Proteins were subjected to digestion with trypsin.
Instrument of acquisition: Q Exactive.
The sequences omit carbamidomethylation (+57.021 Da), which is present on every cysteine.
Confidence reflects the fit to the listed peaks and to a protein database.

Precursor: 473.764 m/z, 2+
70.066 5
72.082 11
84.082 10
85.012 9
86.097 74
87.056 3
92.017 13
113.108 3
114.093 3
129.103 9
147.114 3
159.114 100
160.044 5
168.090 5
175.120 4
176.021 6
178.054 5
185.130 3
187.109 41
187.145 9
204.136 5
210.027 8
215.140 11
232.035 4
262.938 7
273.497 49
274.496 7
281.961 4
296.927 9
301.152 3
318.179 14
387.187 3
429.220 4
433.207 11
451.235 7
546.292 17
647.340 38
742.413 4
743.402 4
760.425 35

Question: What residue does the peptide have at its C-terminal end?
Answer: Lysine, K.

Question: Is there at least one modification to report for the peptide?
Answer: None.

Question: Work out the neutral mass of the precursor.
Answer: 945.513 Da; that is (m/z − 1.00728) times 2.

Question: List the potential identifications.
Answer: SVITLDNGK
ID confidence: near certain

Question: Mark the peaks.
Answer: 147.11 (y1); 204.14 (y2); 318.18 (y3); 433.21 (y4); 546.29 (y5); 647.34 (y6); 760.43 (y7); 187.11 (b2); 743.40 (b7); 129.10 (y1-H2O); 301.15 (y3-NH3); 742.41 (y7-H2O); 159.11 (a2); 187.15 (int(IT-CO)); 215.14 (int(IT)); 72.08 (Imm-V); 84.08 (Imm-K-NH3); 86.10 (Imm-L/I); 87.06 (Imm-N)

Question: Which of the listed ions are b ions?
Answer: b2 and b7.